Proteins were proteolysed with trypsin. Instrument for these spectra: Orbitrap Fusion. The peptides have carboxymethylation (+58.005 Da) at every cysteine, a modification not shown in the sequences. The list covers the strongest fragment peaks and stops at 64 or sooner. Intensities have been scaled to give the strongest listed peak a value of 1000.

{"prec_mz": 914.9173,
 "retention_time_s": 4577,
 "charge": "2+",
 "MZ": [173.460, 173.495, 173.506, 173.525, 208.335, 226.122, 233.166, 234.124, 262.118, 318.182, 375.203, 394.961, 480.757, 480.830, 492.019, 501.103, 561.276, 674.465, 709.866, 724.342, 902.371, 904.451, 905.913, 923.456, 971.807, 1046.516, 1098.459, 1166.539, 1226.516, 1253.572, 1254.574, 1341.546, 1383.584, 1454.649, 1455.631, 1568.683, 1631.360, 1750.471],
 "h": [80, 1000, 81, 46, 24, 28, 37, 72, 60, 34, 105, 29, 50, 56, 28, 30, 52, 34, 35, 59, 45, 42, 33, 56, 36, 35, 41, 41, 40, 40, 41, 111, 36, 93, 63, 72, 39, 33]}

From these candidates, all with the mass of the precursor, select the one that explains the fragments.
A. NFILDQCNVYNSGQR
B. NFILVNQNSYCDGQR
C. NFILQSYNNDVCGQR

Which one? A, NFILDQCNVYNSGQR.

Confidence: 0.99
Ion assignments: 1341.546 = y11 | 375.203 = b3 | 1454.649 = y12 | 234.124 = a2 | 262.118 = b2 | 724.342 = y6 | 561.276 = y5 | 1098.459 = y9 | 1226.516 = y10 | 905.913 = prec-H2O²⁺